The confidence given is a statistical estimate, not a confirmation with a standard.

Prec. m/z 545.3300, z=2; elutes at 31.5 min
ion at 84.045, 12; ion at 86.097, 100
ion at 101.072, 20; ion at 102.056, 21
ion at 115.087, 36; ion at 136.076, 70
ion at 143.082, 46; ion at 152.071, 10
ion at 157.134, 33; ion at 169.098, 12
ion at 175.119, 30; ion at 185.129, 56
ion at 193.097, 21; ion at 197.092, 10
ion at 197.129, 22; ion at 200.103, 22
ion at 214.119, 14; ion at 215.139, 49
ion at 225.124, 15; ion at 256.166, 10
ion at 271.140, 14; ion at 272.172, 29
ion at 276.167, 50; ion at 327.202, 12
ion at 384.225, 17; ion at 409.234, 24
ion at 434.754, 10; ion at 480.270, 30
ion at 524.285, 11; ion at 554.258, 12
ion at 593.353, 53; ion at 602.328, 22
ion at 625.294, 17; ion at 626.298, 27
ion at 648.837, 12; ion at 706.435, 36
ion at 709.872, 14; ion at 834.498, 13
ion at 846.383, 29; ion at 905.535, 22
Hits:
  IAAQILAHPR [0.99]
PTMs: none; Formula: C49H84N16O12; Calculated monoisotopic mass: 1088.6455 Da; Matched intensity: 57%; Protein: dihydroneopterin aldolase (Pden_0543, A1AZG1); Organism: Paracoccus denitrificans; Neutral mass: 1088.645 Da; Residues whose order the peaks leave open: I1-A2
Peak assignments:
ion at 84.045, 12 [imm(Q-NH3)]; ion at 86.097, 100 [imm(L/I)]
ion at 101.072, 20 [imm(Q)]; ion at 102.056, 21 [unknown]
ion at 115.087, 36 [internal AA-CO]; ion at 136.076, 70 [unknown]
ion at 143.082, 46 [internal AA]; ion at 152.071, 10 [unknown]
ion at 157.134, 33 [a2+]; ion at 169.098, 12 [unknown]
ion at 175.119, 30 [y1+]; ion at 185.129, 56 [b2+]
ion at 193.097, 21 [unknown]; ion at 197.092, 10 [unknown]
ion at 197.129, 22 [unknown]; ion at 200.103, 22 [internal AQ]
ion at 214.119, 14 [unknown]; ion at 215.139, 49 [unknown]
ion at 225.124, 15 [unknown]; ion at 256.166, 10 [b3+]
ion at 271.140, 14 [internal AAQ]; ion at 272.172, 29 [y2+]
ion at 276.167, 50 [unknown]; ion at 327.202, 12 [unknown]
ion at 384.225, 17 [b4+]; ion at 409.234, 24 [y3+]
ion at 434.754, 10 [unknown]; ion at 480.270, 30 [y4+]
ion at 524.285, 11 [unknown]; ion at 554.258, 12 [unknown]
ion at 593.353, 53 [y5+]; ion at 602.328, 22 [unknown]
ion at 625.294, 17 [unknown]; ion at 626.298, 27 [unknown]
ion at 648.837, 12 [unknown]; ion at 706.435, 36 [y6+]
ion at 709.872, 14 [unknown]; ion at 834.498, 13 [y7+]
ion at 846.383, 29 [unknown]; ion at 905.535, 22 [y8+]

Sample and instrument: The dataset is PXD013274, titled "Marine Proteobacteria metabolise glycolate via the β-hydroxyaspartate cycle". The biological material was derived from Paracoccus denitrificans PD1222. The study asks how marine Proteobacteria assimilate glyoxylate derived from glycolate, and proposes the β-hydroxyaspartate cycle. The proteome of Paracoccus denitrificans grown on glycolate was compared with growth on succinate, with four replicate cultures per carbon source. The sample: strain: PD1222; material: cells; time: mid-exponential phase; extract: SDS lysate, tryptic peptides (SP3). Protease for the digest: trypsin. Instrument used: Q Exactive.